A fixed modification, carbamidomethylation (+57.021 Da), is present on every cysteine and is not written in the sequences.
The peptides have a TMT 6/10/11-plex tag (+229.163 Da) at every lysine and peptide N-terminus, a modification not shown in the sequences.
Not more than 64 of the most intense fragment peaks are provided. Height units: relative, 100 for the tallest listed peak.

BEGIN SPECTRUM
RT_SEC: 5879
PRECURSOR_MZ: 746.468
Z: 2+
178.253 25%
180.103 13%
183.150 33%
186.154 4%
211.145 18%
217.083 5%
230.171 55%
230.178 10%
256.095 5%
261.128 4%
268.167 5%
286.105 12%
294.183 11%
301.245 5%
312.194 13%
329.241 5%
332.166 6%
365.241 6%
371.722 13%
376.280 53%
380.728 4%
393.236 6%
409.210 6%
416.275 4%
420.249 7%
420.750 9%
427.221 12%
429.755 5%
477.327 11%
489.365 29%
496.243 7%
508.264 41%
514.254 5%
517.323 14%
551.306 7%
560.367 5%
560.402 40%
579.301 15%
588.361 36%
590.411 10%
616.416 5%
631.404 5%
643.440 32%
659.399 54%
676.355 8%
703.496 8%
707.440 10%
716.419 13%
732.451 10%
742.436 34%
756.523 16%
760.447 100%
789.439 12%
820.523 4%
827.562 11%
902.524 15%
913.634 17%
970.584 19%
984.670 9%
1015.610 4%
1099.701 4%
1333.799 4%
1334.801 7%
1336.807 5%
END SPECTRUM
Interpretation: YDAPILLTK (firm, 99%)
PTMs: only the fixed ones
Formula: C65[13C]8H120N12[15N]2O18
Calculated monoisotopic mass: 1490.9114 Da
Explained intensity: 29%
From protein: Ig domain protein group 2 domain protein (Dhaf_1849, B8FQK0)
Taxon: Desulfitobacterium hafniense
Precursor neutral mass: 1490.921 Da
Order not fixed by the main ion series: none
Assignments: 230.171: whole tag, 365.241: a1, 376.280: y1, 393.236: b1, 477.327: y2, 508.264: b2, 551.306: a3, 579.301: b3, 590.411: y3, 676.355: b4, 703.496: y4, 789.439: b5, 902.524: b6, 913.634: y6, 984.670: y7, 1015.610: b7, 1099.701: y8

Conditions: Sample organism: Desulfitobacterium hafniense DCB-2. Sample conditions: strain: DCB-2; material: cells; extract: OFF-Gel peptide fraction; fraction: 07. Digestion of the proteins employed trypsin. Recorded with HCD fragmentation (instrument: Orbitrap Fusion Lumos).